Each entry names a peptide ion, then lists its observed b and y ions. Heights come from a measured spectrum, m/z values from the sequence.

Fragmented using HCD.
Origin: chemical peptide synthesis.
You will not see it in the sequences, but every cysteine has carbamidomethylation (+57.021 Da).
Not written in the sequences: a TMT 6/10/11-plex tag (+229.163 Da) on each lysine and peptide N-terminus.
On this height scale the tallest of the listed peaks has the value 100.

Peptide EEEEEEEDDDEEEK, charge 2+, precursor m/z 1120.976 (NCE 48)
359.213 100 b1+
376.276 51 y1+
488.255 77 b2+
505.318 21 y2+
617.298 54 b3+
634.361 9 y3+
746.341 35 b4+
763.404 9 y4+
875.383 19 b5+
878.430 4 y5+
993.457 2 y6+
1004.426 7 b6+
1133.468 2 b7+
1248.495 2 b8+

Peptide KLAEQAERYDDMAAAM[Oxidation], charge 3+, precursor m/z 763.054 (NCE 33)
166.053 100 y1+
237.090 55 y2+
294.218 5 b1++
308.127 11 y3+
350.760 4 b2++
379.165 3 y4+
386.278 9 b3++
450.800 15 b4++
514.829 8 b5++
550.347 5 b6++
587.428 7 b1+
614.869 7 b7++
692.919 6 b8++
700.512 2 b2+
771.549 2 b3+
774.451 2 b9++
831.964 20 b10++
889.478 69 b11++
900.592 4 b4+
954.998 33 b12++
990.517 67 b13++
1026.035 60 b14++
1061.554 18 b15++
1228.730 2 b7+

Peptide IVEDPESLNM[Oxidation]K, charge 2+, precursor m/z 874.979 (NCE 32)
343.254 30 b1+
376.276 9 y1+
442.323 15 b2+
523.311 4 y2+
571.365 17 b3+
637.354 6 y3+
686.392 100 b4+
837.470 6 y5+
912.488 6 b6+
1063.566 41 y7+
1112.604 4 b8+
1178.592 6 y8+
1226.647 6 b9+
1307.635 6 y9+
1406.703 7 y10+

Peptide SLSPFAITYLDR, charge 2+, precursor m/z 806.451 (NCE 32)
175.119 100 y1+
290.146 5 y2+
317.202 38 b1+
403.230 3 y3+
430.286 46 b2+
517.318 67 b3+
548.295 2 y9++
566.293 5 y4+
667.341 10 y5+
761.440 18 b5+
780.425 8 y6+
832.477 38 b6+
851.462 7 y7+
945.561 29 b7+
998.531 4 y8+
1046.608 17 b8+
1095.583 71 y9+
1182.615 47 y10+
1209.672 9 b9+
1295.699 24 y11+
1322.756 5 b10+
1437.783 48 b11+